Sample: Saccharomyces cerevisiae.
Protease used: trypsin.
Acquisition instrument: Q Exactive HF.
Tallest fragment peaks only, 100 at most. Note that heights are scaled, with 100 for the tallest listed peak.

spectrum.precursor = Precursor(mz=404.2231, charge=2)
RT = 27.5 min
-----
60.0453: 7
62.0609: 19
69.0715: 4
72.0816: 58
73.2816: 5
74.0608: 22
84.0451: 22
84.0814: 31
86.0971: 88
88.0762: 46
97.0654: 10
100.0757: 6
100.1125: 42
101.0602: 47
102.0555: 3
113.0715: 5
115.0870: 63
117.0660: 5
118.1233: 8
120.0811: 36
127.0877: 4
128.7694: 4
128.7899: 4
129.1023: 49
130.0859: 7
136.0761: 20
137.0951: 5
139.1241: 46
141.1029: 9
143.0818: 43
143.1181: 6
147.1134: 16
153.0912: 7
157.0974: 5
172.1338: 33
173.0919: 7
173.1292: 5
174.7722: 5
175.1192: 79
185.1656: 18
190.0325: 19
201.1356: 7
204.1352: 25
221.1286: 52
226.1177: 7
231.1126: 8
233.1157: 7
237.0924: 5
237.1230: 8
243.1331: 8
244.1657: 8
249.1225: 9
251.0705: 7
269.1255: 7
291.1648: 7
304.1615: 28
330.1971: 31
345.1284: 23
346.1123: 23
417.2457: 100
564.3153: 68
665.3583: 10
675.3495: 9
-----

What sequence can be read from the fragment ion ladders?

Precursor record: m/z 404.2231 | charge 2+ | neutral mass 806.432 Da.

y ladder, read from the C-terminal end, beginning with water plus a proton (19.018):
y1 175.1192: +156.1014 = R
y2 304.1615: +129.0423 = E
y3 417.2457: +113.0842 = L/I
y4 564.3153: +147.0696 = F
y5 665.3583: +101.0430 = T
End of the y ladder to MH+: 142.08 = possibly A + A

Partial sequence: [gap 142.08]TFLER. Each L may be isoleucine.

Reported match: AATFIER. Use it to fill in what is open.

AA weighs 142.074, for the gap of 142.08.
Its calculated mass is 806.429 Da, and the precursor gives 806.432.

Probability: 95%
Annotated peaks: {"74.0608": "immonium T", "84.0451": "immonium E-H2O", "86.0971": "immonium L/I", "102.0555": "immonium E", "115.0870": "a2", "120.0811": "immonium F", "143.0818": "b2", "175.1192": "y1", "226.1177": "b3-H2O", "304.1615": "y2", "417.2457": "y3", "564.3153": "y4", "665.3583": "y5"}